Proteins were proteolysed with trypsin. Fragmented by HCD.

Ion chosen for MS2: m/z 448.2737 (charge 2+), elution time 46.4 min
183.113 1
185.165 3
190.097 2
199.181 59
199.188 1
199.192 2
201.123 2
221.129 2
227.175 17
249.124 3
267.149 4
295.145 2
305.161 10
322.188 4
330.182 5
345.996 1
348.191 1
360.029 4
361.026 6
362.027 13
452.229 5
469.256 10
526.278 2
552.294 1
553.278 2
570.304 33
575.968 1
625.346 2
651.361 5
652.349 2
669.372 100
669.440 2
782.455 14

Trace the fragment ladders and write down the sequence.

The 2+ precursor ion, m/z 448.2737, has neutral mass 894.533 Da.

y-ion series, C-terminus onward, starting at 19.018 (water plus a proton):
y2 322.188: +303.170 = possibly F + R
y3 469.256: +147.068 = F
y4 570.304: +101.048 = T
y5 669.372: +99.068 = V
y6 782.455: +113.083 = L/I
Final y -> MH+: 113.09 = L/I

Sequence with mass gaps: LLVTF[gap 303.170]. Leu and Ile weigh the same, so both are written L.

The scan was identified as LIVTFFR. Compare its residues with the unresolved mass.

FR weighs 303.170, for the gap of 303.170.
Total: 894.533 Da calculated, 894.533 Da from the precursor.

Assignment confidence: secure, 99%
Interpreted peaks: 322.188 = y2, 469.256 = y3, 570.304 = y4, 669.372 = y5, 782.455 = y6, 227.175 = b2, 305.161 = y2-17, 452.229 = y3-17, 552.294 = y4-18, 553.278 = y4-17, 651.361 = y5-18, 652.349 = y5-17, 199.181 = a2, 183.113 = int. VT-18, 201.123 = int. VT, 221.129 = int. TF-28, 249.124 = int. TF, 267.149 = int. FF-28, 295.145 = int. FF, 330.182 = int. VTF-18, 348.191 = int. VTF